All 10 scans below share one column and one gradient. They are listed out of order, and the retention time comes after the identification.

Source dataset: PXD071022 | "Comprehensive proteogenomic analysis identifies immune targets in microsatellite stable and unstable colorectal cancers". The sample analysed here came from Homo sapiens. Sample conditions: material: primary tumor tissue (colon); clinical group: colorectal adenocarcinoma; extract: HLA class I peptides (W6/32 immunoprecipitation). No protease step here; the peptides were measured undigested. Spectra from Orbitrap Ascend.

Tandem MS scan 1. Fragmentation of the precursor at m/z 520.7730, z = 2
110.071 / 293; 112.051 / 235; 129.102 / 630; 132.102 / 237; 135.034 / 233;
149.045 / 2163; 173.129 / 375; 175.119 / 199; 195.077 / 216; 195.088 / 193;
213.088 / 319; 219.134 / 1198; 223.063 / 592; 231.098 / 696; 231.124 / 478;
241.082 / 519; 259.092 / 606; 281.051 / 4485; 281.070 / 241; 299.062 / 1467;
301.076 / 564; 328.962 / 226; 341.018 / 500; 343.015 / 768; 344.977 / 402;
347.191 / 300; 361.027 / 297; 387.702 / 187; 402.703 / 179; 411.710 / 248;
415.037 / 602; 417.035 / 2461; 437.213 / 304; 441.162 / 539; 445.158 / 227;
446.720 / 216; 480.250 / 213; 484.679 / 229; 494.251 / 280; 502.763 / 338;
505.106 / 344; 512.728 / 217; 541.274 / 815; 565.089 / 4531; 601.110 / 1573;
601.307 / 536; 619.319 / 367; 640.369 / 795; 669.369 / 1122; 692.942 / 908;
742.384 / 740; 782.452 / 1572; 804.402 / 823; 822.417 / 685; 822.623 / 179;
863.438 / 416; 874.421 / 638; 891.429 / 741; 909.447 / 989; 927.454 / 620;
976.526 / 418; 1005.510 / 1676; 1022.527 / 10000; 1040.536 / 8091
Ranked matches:
* EEIKHGQSL: 99%
Explained peaks:
132.102	y1
219.134	y2
347.191	y3
541.274	y5
669.369	y6
782.452	y7
259.092	b2
822.417	b7
411.710	b7++
909.447	b8
241.082	b2-H2O
619.319	b5-H2O
804.402	b7-H2O
402.703	b7-H2O++
891.429	b8-H2O
231.098	a2
1040.536	p
110.071	imm(H)
RT (min): 21.6

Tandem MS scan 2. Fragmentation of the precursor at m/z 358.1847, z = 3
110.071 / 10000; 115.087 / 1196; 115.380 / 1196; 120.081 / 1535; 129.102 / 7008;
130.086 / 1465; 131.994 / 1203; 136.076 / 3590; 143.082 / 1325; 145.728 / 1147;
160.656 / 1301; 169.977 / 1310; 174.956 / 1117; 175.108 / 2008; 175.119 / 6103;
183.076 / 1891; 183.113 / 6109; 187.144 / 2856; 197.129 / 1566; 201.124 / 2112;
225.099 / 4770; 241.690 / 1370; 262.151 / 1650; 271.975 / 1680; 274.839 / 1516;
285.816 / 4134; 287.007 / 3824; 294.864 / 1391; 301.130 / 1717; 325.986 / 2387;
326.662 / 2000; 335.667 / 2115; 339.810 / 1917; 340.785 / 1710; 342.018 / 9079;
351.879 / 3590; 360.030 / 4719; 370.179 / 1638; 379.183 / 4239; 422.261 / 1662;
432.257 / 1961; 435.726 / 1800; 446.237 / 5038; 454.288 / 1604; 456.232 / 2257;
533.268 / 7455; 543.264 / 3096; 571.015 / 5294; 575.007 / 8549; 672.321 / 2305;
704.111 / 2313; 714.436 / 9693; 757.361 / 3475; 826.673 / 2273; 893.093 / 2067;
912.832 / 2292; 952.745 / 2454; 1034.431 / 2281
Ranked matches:
* TTISHSPSSR: 99%
Explained peaks:
175.119	y1
262.151	y2
446.237	y4
533.268	y5
335.667	y6++
757.361	y7
379.183	y7++
435.726	y8++
326.662	y6-H2O++
370.179	y7-H2O++
175.108	a2
110.071	imm(H)
RT (min): 11.7

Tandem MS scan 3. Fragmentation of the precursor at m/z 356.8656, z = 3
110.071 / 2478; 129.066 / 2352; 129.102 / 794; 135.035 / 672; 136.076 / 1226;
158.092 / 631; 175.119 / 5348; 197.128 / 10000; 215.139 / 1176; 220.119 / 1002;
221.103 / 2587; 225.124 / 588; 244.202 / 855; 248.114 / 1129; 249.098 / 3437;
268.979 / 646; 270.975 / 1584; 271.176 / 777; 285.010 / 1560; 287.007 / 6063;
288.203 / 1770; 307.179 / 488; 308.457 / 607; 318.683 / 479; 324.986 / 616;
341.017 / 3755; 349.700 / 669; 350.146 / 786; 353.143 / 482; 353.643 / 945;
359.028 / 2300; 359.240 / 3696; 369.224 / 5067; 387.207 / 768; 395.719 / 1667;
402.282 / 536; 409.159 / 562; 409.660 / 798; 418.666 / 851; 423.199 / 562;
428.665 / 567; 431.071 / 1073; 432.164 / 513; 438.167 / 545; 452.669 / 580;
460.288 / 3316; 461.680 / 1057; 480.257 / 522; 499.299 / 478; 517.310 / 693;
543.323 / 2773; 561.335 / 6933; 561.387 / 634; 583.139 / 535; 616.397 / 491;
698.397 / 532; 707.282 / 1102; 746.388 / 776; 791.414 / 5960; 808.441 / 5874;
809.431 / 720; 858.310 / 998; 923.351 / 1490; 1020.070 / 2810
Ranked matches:
* EIQHTTALR: 99%
Explained peaks:
175.119	y1
288.203	y2
359.240	y3
460.288	y4
561.335	y5
698.397	y6
349.700	y6++
158.092	y1-NH3
271.176	y2-NH3
543.323	y5-H2O
808.441	y7-H2O
809.431	y7-NH3
225.124	b2-H2O
215.139	a2
480.257	int(IQHT)
110.071	imm(H)
RT (min): 22.2

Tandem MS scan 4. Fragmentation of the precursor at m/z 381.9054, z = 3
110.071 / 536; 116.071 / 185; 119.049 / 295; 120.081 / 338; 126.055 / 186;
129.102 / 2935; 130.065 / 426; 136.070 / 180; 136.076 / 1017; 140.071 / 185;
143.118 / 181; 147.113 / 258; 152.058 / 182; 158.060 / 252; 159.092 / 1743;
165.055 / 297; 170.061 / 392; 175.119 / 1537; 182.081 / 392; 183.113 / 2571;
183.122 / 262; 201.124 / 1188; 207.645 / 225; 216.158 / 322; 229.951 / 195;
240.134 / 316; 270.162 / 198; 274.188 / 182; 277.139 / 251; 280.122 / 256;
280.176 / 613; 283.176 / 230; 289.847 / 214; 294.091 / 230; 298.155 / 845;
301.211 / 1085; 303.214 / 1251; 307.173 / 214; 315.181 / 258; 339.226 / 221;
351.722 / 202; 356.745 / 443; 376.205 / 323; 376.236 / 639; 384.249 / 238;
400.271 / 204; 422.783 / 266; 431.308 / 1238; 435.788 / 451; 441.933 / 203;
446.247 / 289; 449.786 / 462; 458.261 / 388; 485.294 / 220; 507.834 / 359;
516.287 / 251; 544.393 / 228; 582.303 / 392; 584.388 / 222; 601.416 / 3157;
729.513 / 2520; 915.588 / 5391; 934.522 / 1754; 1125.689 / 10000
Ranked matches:
* EVWKGIKKR: 99%
Explained peaks:
175.119	y1
303.214	y2
431.308	y3
216.158	y3++
544.393	y4
601.416	y5
301.211	y5++
729.513	y6
915.588	y7
507.834	y8++
485.294	b8++
207.645	y3-NH3++
584.388	y5-NH3
356.745	y6-NH3++
449.786	y7-NH3++
582.303	b5-H2O
201.124	a2
315.181	int(WK)
159.092	imm(W)
RT (min): 24.0

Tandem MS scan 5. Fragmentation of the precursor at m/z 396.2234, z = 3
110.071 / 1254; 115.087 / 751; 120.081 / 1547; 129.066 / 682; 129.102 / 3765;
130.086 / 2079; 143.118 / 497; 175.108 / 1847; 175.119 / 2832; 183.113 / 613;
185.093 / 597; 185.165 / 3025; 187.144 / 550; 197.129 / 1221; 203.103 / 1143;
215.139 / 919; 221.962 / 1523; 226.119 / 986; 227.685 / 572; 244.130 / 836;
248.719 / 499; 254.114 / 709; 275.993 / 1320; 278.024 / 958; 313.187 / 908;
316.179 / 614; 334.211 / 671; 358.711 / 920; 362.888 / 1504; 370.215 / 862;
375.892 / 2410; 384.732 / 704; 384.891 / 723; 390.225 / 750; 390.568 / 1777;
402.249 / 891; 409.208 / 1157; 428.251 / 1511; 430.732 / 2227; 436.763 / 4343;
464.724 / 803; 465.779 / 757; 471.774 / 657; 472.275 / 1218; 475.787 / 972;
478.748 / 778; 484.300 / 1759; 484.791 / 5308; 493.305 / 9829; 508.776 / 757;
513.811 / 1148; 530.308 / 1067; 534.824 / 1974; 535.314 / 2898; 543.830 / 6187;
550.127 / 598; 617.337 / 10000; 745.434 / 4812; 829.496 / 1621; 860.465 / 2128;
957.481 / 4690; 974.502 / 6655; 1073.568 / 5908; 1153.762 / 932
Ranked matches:
* IVNDKSQNLR: 99%
Explained peaks:
175.119	y1
402.249	y3
530.308	y4
617.337	y5
745.434	y6
860.465	y7
430.732	y7++
974.502	y8
1073.568	y9
957.481	y8-NH3
478.748	y8-H2O++
185.165	a2
390.225	p-H2O+++
RT (min): 18.0

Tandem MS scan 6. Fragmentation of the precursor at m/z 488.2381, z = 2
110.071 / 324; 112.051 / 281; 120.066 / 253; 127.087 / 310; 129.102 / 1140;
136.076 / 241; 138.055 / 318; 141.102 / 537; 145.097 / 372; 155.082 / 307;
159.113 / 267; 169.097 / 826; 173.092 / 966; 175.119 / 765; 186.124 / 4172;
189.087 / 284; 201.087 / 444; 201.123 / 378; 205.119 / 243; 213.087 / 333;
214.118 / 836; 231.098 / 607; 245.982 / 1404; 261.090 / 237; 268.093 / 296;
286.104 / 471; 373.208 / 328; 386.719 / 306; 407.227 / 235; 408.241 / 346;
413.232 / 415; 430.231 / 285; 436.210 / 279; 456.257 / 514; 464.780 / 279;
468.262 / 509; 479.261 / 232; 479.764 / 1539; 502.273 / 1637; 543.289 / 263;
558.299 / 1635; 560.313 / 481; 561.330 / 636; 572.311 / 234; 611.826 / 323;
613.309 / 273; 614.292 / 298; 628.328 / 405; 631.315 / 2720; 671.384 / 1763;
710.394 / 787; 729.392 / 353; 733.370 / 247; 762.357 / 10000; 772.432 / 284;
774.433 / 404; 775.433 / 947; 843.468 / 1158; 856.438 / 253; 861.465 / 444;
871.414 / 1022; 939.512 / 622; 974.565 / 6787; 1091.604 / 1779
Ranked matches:
* NVMEANAAR: 99%
Explained peaks:
175.119	y1
502.273	y5
631.315	y6
762.357	y7
214.118	b2
613.309	y6-H2O
614.292	y6-NH3
186.124	a2
Further peaks fit a co-eluting peptide: REAVSKTAL, 2+, precursor 487.79. Ions: b4 456.257, b5 543.289, b6 671.384, b7 772.432, b8 843.468
RT (min): 23.6

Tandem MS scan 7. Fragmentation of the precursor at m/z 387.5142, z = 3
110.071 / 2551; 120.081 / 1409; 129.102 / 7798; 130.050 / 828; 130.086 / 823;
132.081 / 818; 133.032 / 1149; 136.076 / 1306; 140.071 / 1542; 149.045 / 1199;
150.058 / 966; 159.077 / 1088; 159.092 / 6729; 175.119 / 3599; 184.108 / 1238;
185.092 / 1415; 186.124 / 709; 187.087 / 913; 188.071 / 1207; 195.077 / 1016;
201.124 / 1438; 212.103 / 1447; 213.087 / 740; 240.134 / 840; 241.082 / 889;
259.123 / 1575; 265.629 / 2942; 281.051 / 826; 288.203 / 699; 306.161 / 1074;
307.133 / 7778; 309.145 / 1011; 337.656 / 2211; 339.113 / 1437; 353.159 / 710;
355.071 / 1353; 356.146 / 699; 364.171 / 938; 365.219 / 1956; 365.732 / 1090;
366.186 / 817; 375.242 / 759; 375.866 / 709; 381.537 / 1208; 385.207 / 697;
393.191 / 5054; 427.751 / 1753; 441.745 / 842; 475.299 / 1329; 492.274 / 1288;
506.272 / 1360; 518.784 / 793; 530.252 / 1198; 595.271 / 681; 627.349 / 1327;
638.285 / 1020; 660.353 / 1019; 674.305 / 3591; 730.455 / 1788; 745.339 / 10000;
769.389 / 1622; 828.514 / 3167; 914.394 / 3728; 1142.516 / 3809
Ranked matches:
* QTWAGSHSMR: 99%
Explained peaks:
175.119	y1
306.161	y2
393.191	y3
530.252	y4
265.629	y4++
309.145	y5++
674.305	y6
337.656	y6++
745.339	y7
364.171	y7-H2O++
914.394	y8-NH3
212.103	b2-H2O
213.087	b2-NH3
353.159	int(AGSH)
110.071	imm(H)
159.092	imm(W)
RT (min): 29.5

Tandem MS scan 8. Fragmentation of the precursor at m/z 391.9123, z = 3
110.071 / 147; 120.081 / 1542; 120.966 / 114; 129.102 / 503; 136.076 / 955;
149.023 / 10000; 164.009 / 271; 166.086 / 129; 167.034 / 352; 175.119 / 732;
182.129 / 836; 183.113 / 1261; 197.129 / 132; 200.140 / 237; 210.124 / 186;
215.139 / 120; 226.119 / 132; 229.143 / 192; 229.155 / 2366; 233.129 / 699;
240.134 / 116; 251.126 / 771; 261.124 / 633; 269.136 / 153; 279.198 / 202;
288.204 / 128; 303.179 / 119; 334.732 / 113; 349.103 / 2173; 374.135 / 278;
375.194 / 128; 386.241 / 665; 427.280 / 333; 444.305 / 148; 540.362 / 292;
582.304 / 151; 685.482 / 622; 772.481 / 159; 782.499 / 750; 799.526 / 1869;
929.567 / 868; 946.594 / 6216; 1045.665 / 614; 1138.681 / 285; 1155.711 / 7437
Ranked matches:
* QVFNKLIRR: 99%
Explained peaks:
175.119	y1
444.305	y3
279.198	y4++
685.482	y5
799.526	y6
946.594	y7
1045.665	y8
427.280	y3-NH3
540.362	y4-NH3
334.732	y5-NH3++
782.499	y6-NH3
929.567	y7-NH3
210.124	b2-H2O
200.140	a2
386.241	p-NH3+++
120.081	imm(F)
RT (min): 44.0

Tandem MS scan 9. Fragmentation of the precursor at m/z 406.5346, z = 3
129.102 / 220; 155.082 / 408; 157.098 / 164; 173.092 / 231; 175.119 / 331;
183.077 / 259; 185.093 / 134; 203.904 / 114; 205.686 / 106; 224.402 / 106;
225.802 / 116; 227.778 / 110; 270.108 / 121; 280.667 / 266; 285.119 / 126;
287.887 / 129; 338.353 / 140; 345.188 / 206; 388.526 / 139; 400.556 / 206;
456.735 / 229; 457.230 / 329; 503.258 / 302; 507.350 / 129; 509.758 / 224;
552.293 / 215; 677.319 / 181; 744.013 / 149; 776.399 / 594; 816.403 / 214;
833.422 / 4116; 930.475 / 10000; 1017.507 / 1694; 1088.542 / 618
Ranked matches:
* EASPGSETQRR: 99%
Explained peaks:
175.119	y1
280.667	y4++
345.188	y5++
776.399	y6
833.422	y7
930.475	y8
1017.507	y9
1088.542	y10
816.403	y7-NH3
456.735	y8-H2O++
457.230	y8-NH3++
183.077	b2-H2O
270.108	b3-H2O
173.092	a2
155.082	int(PG)
157.098	int(SP-CO)
185.093	int(SP)
RT (min): 10.4

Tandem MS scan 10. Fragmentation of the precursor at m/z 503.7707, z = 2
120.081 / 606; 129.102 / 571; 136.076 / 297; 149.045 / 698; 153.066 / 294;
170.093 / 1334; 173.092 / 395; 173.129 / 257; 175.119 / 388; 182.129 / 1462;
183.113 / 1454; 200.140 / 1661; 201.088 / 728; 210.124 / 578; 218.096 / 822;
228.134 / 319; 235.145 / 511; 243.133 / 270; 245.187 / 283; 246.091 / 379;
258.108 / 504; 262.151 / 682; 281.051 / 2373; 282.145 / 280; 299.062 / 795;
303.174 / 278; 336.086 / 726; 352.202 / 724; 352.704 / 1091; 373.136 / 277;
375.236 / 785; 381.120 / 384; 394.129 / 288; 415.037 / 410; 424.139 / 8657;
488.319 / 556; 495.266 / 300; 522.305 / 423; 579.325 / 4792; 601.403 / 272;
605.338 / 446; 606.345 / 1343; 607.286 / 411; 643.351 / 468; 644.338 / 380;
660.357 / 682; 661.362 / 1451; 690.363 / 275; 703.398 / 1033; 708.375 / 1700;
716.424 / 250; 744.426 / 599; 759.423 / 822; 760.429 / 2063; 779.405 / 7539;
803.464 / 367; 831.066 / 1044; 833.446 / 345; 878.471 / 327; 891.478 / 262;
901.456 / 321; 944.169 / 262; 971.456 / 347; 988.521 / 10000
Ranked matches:
* QVAEGFISR: 99%
Explained peaks:
175.119	y1
262.151	y2
375.236	y3
522.305	y4
579.325	y5
779.405	y7
878.471	y8
228.134	b2
690.363	y6-H2O
210.124	b2-H2O
282.145	b3-NH3
200.140	a2
258.108	int(AEG)
120.081	imm(F)
RT (min): 49.7